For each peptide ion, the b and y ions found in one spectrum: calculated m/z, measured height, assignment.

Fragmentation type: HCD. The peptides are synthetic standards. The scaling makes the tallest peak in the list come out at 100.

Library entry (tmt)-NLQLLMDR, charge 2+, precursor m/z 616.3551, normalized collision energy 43
175.119 → 100 [y1]; 290.146 → 7 [y2];
344.213 → 46 [b1]; 421.186 → 8 [y3];
457.297 → 31 [b2]; 534.270 → 8 [y4];
585.356 → 72 [b3]; 647.354 → 8 [y5];
698.440 → 40 [b4]; 775.413 → 5 [y6];
811.524 → 19 [b5]; 888.497 → 7 [y7];
942.564 → 1 [b6]; 1057.591 → 7 [b7]

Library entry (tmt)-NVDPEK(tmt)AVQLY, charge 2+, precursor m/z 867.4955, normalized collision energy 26
182.081 → 1 [y1]; 344.213 → 8 [b1];
423.224 → 2 [y3]; 443.282 → 9 [b2];
558.308 → 100 [b3]; 571.335 → 9 [b6^2];
606.853 → 13 [b7^2]; 656.387 → 39 [b8^2];
720.417 → 78 [b9^2]; 776.959 → 81 [b10^2];
784.404 → 5 [b5]; 950.587 → 6 [y6];
1141.662 → 1 [b6]; 1176.683 → 63 [y8];
1212.699 → 2 [b7]; 1291.710 → 8 [y9];
1311.767 → 4 [b8]; 1390.778 → 3 [y10]

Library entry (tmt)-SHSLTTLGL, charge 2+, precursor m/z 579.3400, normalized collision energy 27
132.102 → 2 [y1]; 189.123 → 10 [y2];
302.207 → 16 [y3]; 327.692 → 10 [b4^2];
378.216 → 27 [b5^2]; 403.255 → 6 [y4];
428.740 → 100 [b6^2]; 454.261 → 8 [b2];
485.282 → 39 [b7^2]; 504.303 → 4 [y5];
513.793 → 84 [b8^2]; 541.293 → 6 [b3];
654.377 → 16 [b4]; 755.425 → 16 [b5];
856.473 → 14 [b6]; 969.557 → 4 [b7];
1026.578 → 2 [b8]

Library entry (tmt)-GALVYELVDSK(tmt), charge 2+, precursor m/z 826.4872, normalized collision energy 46
287.192 → 41 [b1]; 358.229 → 100 [b2];
376.276 → 16 [y1]; 463.308 → 37 [y2];
471.313 → 90 [b3]; 570.381 → 46 [b4];
578.335 → 10 [y3]; 677.403 → 4 [y4];
733.445 → 16 [b5]; 790.487 → 3 [y5];
862.487 → 18 [b6]; 919.530 → 1 [y6];
975.571 → 2 [b7]; 1082.593 → 1 [y7]

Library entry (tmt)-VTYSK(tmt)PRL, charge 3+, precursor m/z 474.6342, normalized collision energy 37
132.102 → 2 [y1]; 329.239 → 17 [b1];
385.256 → 13 [y3]; 415.276 → 2 [y5^2];
430.286 → 18 [b2]; 496.808 → 5 [y6^2];
519.323 → 100 [b5^2]; 547.332 → 26 [y7^2];
593.350 → 9 [b3]; 680.382 → 8 [b4];
829.546 → 2 [y5]; 992.609 → 3 [y6];
1093.657 → 9 [y7]

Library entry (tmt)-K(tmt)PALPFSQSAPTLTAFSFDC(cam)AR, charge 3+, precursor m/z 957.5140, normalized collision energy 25
175.119 → 2 [y1]; 294.218 → 2 [b1^2];
378.263 → 2 [b3^2]; 406.187 → 7 [y3];
434.805 → 12 [b4^2]; 483.331 → 1 [b5^2];
521.214 → 3 [y4]; 556.865 → 7 [b6^2];
587.428 → 7 [b1]; 600.381 → 8 [b7^2];
664.411 → 20 [b8^2]; 668.282 → 3 [y5];
693.330 → 23 [y12^2]; 707.927 → 34 [b9^2];
728.848 → 4 [y13^2]; 743.445 → 100 [b10^2];
755.314 → 8 [y6]; 755.518 → 1 [b3];
791.971 → 2 [b11^2]; 842.495 → 8 [b12^2];
868.602 → 12 [b4]; 879.909 → 1 [y16^2];
899.037 → 10 [b13^2]; 902.383 → 12 [y7];
949.561 → 8 [b14^2]; 973.420 → 11 [y8];
985.080 → 6 [b15^2]; 1001.970 → 4 [y18^2];
1058.614 → 4 [b16^2]; 1074.467 → 18 [y9];
1102.130 → 2 [b17^2]; 1112.723 → 3 [b6];
1142.557 → 2 [y21^2]; 1187.551 → 5 [y10];
1199.755 → 2 [b7]; 1233.178 → 3 [b19^2];
1288.599 → 4 [y11]; 1327.814 → 3 [b8];
1348.712 → 1 [b21^2]; 1385.652 → 67 [y12];
1414.846 → 4 [b9]; 1456.689 → 8 [y13];
1485.883 → 14 [b10]; 1543.721 → 7 [y14];
1671.780 → 1 [y15]; 1758.812 → 2 [y16]

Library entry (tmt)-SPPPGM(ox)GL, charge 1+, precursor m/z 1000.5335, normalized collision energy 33
317.202 → 27 [b1]; 414.255 → 5 [b2];
490.233 → 14 [y5]; 511.308 → 3 [b3];
587.286 → 50 [y6]; 665.382 → 4 [b5];
684.339 → 100 [y7]; 812.417 → 1 [b6]

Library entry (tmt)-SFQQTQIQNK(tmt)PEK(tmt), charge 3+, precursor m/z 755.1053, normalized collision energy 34
317.202 → 36 [b1]; 376.276 → 38 [y1];
464.271 → 24 [b2]; 480.318 → 9 [y4^2];
505.318 → 8 [y2]; 537.340 → 8 [y5^2];
592.329 → 40 [b3]; 601.369 → 15 [y6^2];
602.371 → 100 [y3]; 657.911 → 7 [y7^2];
720.388 → 32 [b4]; 721.940 → 3 [y8^2];
772.464 → 4 [y9^2]; 821.435 → 21 [b5];
831.472 → 9 [b10^2]; 900.523 → 4 [y11^2];
944.520 → 3 [b12^2]; 949.494 → 39 [b6];
959.629 → 12 [y4]; 974.057 → 3 [y12^2];
1062.578 → 19 [b7]; 1073.672 → 9 [y5];
1190.637 → 9 [b8]; 1201.730 → 8 [y6];
1304.680 → 11 [b9]; 1314.815 → 3 [y7]

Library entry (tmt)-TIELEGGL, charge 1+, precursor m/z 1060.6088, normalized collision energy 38
132.102 → 1 [y1]; 189.123 → 2 [y2];
331.218 → 67 [b1]; 444.302 → 36 [b2];
573.345 → 100 [b3]; 686.429 → 24 [b4];
815.471 → 16 [b5]; 872.493 → 6 [b6];
929.514 → 3 [b7]

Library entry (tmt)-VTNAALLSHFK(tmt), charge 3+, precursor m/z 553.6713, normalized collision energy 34
329.239 → 7 [b1]; 330.705 → 52 [y3^2];
374.221 → 28 [y4^2]; 376.276 → 51 [y1];
430.286 → 3 [b2]; 430.763 → 9 [y5^2];
487.305 → 3 [y6^2]; 523.344 → 100 [y2];
544.329 → 14 [b3]; 568.835 → 5 [b9^2];
615.366 → 33 [b4]; 642.369 → 3 [b10^2];
660.403 → 33 [y3]; 665.888 → 2 [y10^2];
686.403 → 72 [b5]; 747.435 → 40 [y4];
799.488 → 49 [b6]; 860.519 → 9 [y5];
912.572 → 13 [b7]; 973.603 → 2 [y6];
999.604 → 12 [b8]

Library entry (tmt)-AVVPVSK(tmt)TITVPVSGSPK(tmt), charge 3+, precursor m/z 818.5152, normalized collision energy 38
301.207 → 46 [b1]; 376.276 → 46 [y1];
400.276 → 69 [b2]; 450.771 → 5 [y7^2];
473.328 → 77 [y2]; 499.344 → 65 [b3];
560.361 → 6 [y3]; 570.381 → 18 [b7^2];
617.382 → 9 [y4]; 620.905 → 24 [b8^2];
677.447 → 38 [b9^2]; 695.465 → 5 [b5];
704.414 → 29 [y5]; 727.971 → 60 [b10^2];
777.505 → 49 [b11^2]; 803.482 → 6 [y6];
880.040 → 8 [y13^2]; 900.535 → 100 [y7];
978.101 → 26 [y15^2]; 1027.635 → 8 [y16^2];
1100.651 → 10 [y9]

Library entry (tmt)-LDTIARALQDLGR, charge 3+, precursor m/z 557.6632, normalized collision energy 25
175.119 → 4 [y1]; 343.254 → 1 [b1];
345.224 → 52 [y3]; 450.279 → 6 [b6^2];
458.281 → 19 [b2]; 460.251 → 2 [y4];
542.340 → 3 [b8^2]; 559.329 → 2 [b3];
588.310 → 3 [y5]; 606.369 → 2 [b9^2];
607.354 → 33 [y11^2]; 663.883 → 100 [b10^2];
672.413 → 3 [b4]; 701.394 → 2 [y6];
720.425 → 6 [b11^2]; 748.935 → 9 [b12^2];
772.431 → 4 [y7]

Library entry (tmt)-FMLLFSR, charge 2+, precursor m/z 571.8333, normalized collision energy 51
175.119 → 45 [y1]; 262.151 → 10 [y2];
377.239 → 78 [b1]; 409.219 → 6 [y3];
508.279 → 100 [b2]; 522.303 → 4 [y4];
621.363 → 38 [b3]; 635.388 → 3 [y5];
734.447 → 5 [b4]; 766.428 → 3 [y6]

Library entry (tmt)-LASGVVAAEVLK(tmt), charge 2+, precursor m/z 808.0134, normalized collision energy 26
343.254 → 77 [b1]; 376.276 → 100 [y1];
414.291 → 60 [b2]; 489.360 → 53 [y2];
501.323 → 36 [b3]; 558.345 → 17 [b4];
588.428 → 27 [y3]; 657.413 → 61 [b5];
717.471 → 23 [y4]; 756.482 → 47 [b6];
788.508 → 24 [y5]; 827.519 → 22 [b7];
859.545 → 28 [y6]; 898.556 → 12 [b8];
958.613 → 18 [y7]; 1027.599 → 11 [b9];
1057.682 → 3 [y8]; 1114.703 → 6 [y9];
1126.667 → 7 [b10]; 1201.735 → 6 [y10];
1239.751 → 5 [b11]; 1272.772 → 5 [y11]